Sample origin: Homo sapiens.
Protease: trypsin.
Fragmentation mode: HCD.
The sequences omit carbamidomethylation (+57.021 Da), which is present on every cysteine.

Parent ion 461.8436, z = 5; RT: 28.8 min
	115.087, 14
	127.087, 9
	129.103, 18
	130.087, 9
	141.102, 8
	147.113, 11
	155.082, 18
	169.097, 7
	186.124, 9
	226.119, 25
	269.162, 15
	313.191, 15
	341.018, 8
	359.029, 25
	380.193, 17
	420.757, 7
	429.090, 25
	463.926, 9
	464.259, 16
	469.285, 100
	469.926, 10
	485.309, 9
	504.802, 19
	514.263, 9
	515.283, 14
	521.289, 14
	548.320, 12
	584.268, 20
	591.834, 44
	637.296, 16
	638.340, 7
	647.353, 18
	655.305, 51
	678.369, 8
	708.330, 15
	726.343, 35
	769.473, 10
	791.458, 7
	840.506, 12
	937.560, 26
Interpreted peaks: 127.087 is int(PG-CO); 129.103 is y1-H2O; 130.087 is y1-NH3; 141.102 is int(AP-CO); 147.113 is y1; 155.082 is int(PG); 169.097 is int(AP); 186.124 is int(GK); 226.119 is int(PQ); 313.191 is y8^3+; 380.193 is int(PGPQ); 420.757 is y7^2+; 469.285 is y8^2+; 469.926 is y13^3+; 485.309 is y4; 504.802 is y9^2+; 521.289 is y15^3+; 548.320 is y10^2+; 584.268 is b6-H2O; 591.834 is y11^2+; 647.353 is y12-NH3^2+; 655.305 is b7-H2O; 678.369 is int(PAQRPQ); 726.343 is b8-H2O; 769.473 is y6; 840.506 is y7; 937.560 is y8
Matches:
- ETGKGEAAPGPQSSAPAQRPQLK, 0.90
Modified residues: none
Chemical formula: C97H161N31O34
Monoisotopic mass: 2304.1822 Da
Explained intensity: 75%
Protein's organism: Homo sapiens
Order taken from the database: E1-A8, P9-G10, P11-Q12, Q18-R19, P20-L22